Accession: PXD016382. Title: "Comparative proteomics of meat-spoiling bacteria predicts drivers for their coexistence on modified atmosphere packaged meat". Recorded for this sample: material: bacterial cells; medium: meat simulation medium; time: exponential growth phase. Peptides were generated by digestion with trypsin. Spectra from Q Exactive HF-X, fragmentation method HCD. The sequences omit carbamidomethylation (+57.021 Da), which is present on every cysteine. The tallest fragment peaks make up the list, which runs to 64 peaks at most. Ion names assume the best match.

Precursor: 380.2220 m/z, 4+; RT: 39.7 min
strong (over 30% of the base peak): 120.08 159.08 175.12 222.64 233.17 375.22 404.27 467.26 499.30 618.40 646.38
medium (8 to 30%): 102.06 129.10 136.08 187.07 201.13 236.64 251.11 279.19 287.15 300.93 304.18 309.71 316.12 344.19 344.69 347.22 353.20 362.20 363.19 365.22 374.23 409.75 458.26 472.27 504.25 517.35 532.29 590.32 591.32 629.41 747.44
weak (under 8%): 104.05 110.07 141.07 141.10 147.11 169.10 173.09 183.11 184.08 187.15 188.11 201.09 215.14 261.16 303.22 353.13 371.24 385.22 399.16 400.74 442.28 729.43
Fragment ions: y1 +R at 175.12, y2 +K at 303.22, y3 +T at 404.27, y4 +I at 517.35, y5 +T at 618.40, y5++ at 309.71, y6 +E at 747.44, y6++ at 374.23, y7++ +A at 409.75, y8++ +D at 467.26, b2 +FR at 304.18, b3 +A at 375.22, b3++ at 188.11, b4 +P at 472.27, b4++ at 236.64, y6-H2O at 729.43, y6-H2O++ at 365.22, y7-H2O++ at 400.74, y8-H2O++ at 458.26, b2-NH3 at 287.15, a3 at 347.22, int AP-CO at 141.10, int DA-CO at 159.08, int AP at 169.10, int AE-CO at 173.09, int DA at 187.07, int TI-CO at 187.15, int AE at 201.09, int TI at 215.14, int DAE at 316.12, imm. E at 102.06, imm. F at 120.08
Possible peptides:
1. FRAPIDAETITKR (prob. 0.99)
PTMs: none
Formula: C67H112N20O20
Precursor error: +14.9 ppm
Bonds covered: 11 of 12
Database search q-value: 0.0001
Source protein: Pitrilysin family protein (RAK27_06505, A0AAW9K1V1)
Measured neutral mass: 1516.859 Da